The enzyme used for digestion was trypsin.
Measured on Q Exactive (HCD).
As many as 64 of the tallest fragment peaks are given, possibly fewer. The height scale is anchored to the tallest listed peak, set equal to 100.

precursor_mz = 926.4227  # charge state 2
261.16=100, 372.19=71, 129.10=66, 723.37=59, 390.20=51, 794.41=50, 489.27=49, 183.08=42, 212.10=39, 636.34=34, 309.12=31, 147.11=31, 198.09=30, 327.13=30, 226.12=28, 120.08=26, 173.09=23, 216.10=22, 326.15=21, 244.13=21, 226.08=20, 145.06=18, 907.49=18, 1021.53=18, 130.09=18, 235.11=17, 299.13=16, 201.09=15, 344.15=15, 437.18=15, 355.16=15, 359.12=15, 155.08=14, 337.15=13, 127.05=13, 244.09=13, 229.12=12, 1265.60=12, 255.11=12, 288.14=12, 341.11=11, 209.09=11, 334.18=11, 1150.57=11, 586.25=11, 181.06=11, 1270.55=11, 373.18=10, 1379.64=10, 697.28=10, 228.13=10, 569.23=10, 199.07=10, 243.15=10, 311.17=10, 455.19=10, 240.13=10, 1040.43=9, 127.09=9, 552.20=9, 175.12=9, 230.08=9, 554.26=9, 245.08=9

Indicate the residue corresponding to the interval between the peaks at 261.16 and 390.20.
The residue matching the gap of 129.04 is glutamate (E), residue mass 129.04.

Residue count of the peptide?
17 residues long.

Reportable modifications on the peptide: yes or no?
No, none to report.

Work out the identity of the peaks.
147.11 (y_1) | 261.16 (y_2) | 390.20 (y_3) | 489.27 (y_4) | 636.34 (y_5) | 723.37 (y_6) | 794.41 (y_7) | 907.49 (y_8) | 1021.53 (y_9) | 1150.57 (y_10) | 1265.60 (y_11) | 1379.64 (y_12) | 201.09 (b_2) | 129.10 (y_1-H2O) | 130.09 (y_1-NH3) | 243.15 (y_2-H2O) | 244.13 (y_2-NH3) | 372.19 (y_3-H2O) | 183.08 (b_2-H2O) | 327.13 (b_4-H2O) | 455.19 (b_5-H2O) | 569.23 (b_6-H2O) | 1040.43 (b_10-H2O) | 173.09 (a_2) | 127.05 (internal GS-H2O) | 145.06 (internal GS) | 198.09 (internal SQ-H2O) | 216.10 (internal SQ) | 226.08 (internal EN-H2O) | 228.13 (internal NL) | 229.12 (internal VE) | 230.08 (internal ND) | 235.11 (internal SF) | 244.09 (internal EN) | 245.08 (internal DE) | 334.18 (internal SFV) | 341.11 (internal NDE-H2O) | 344.15 (internal AGSQ) | 359.12 (internal NDE) | 120.08 (imm. F)

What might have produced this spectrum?
EAGSQNDENLASFVENK
Match confidence: secure

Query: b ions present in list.
b2.